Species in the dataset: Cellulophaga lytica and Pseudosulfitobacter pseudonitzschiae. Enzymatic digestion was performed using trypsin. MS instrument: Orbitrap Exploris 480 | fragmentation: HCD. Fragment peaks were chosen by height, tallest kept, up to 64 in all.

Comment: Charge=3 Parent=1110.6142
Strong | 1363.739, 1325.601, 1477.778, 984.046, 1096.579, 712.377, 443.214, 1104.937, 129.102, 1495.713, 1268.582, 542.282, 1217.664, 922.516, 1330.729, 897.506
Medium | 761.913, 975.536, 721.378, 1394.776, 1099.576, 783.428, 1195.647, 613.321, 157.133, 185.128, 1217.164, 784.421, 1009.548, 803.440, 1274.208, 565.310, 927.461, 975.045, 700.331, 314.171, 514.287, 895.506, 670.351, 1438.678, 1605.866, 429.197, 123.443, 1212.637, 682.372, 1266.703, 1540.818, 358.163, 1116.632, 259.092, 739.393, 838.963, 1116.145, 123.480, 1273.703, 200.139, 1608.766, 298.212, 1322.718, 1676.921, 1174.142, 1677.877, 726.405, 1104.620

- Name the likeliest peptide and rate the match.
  {"AIEEVKNLSDLQTVLAKNPAVSSPFIGFSVR": "confident"}

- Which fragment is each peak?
  - y5, 565.31
- y8, 922.52
- y9, 1009.55
- y10, 1096.58
- y11, 1195.65
- y13, 1363.74
- y13(2+), 682.37
- y14, 1477.78
- y14(2+), 739.39
- y15, 1605.87
- y15(2+), 803.44
- y16, 1676.92
- y16(2+), 838.96
- y17(2+), 895.51
- y21(2+), 1116.15
- y23(2+), 1217.16
- y24(2+), 1273.70
- y25(2+), 1330.73
- y26(2+), 1394.78
- b2, 185.13
- b3, 314.17
- b4, 443.21
- b5, 542.28
- b7, 784.42
- b8, 897.51
- b10, 1099.58
- b11, 1212.64
- b13(2+), 721.38
- b14, 1540.82
- b18(2+), 984.05
- b13-H2O(2+), 712.38
- b14-H2O(2+), 761.91
- b18-H2O(2+), 975.05
- b18-NH3(2+), 975.54
- a2, 157.13
- a5, 514.29
- precursor-NH3(3+), 1104.94
- internal AK, 200.14
- internal EE, 259.09
- internal EEV, 358.16
- y23(2+) isotope, 1217.66
- y24(2+) isotope, 1274.21

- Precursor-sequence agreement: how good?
  The deviation from the calculated m/z of 1110.6083 is +5.3 ppm.

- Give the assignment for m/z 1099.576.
  The peak at m/z 1099.576 is assigned to b10, which represents the first 10 residues (AIEEVKNLSD), charge 1+.

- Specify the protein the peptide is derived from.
  Endothelin-converting enzyme 1 (Celly_1578, F0RA58, Cellulophaga lytica), residues 144 to 174.